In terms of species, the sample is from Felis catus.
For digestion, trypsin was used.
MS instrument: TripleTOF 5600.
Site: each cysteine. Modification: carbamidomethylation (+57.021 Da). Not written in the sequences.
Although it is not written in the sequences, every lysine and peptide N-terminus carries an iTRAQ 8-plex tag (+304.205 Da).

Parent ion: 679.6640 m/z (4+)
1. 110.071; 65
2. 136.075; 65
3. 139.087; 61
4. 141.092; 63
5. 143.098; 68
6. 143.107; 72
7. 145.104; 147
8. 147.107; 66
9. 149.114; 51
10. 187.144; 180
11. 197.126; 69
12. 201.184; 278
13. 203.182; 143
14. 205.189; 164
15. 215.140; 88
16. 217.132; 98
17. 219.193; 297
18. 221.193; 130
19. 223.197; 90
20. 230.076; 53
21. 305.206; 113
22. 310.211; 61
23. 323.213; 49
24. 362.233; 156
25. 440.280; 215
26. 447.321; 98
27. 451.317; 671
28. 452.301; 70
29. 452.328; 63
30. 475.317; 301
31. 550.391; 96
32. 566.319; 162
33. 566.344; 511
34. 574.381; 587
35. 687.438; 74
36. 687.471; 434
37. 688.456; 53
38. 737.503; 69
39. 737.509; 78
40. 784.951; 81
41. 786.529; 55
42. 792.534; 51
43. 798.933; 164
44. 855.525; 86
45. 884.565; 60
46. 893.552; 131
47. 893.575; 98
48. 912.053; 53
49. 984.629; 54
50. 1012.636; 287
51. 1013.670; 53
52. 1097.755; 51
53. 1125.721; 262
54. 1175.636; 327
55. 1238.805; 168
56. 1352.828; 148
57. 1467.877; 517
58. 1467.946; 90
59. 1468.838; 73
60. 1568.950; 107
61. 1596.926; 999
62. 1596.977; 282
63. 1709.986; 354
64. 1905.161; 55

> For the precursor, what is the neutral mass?
2714.627 Da, calculated as (m/z − 1.00728) × 4.

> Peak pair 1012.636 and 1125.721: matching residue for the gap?
A residue mass of 113.084, that of leucine or isoleucine (L/I), matches the observed gap of 113.085.

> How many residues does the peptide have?
15 amino acid residues.

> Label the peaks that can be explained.
int(IT-CO)	187.144
int(IT-H2O)	197.126
int(IT)	215.140
int(ND)	230.076
y1	451.317
y2	566.344
b1	737.509
b2	884.565
y5	893.552
b10++	912.053
a3	984.629
b3	1012.636
b4	1125.721
b5	1238.805
b6	1352.828
b7	1467.877
b8	1596.926
b9	1709.986

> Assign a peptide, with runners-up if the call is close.
KFQILNDEIITILDK, almost certain

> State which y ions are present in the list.
y1, y2 and y5.

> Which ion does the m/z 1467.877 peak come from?
For m/z 1467.877, the assignment is b7: the first 7 residues (KFQILND), charge 1+.

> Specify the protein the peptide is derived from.
Cytoplasmic FMR1-interacting protein (CYFIP1, M3WIC1), residues 1210 to 1224.

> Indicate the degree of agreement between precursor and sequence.
theoretical_mz=679.6660; error=-3.0 ppm.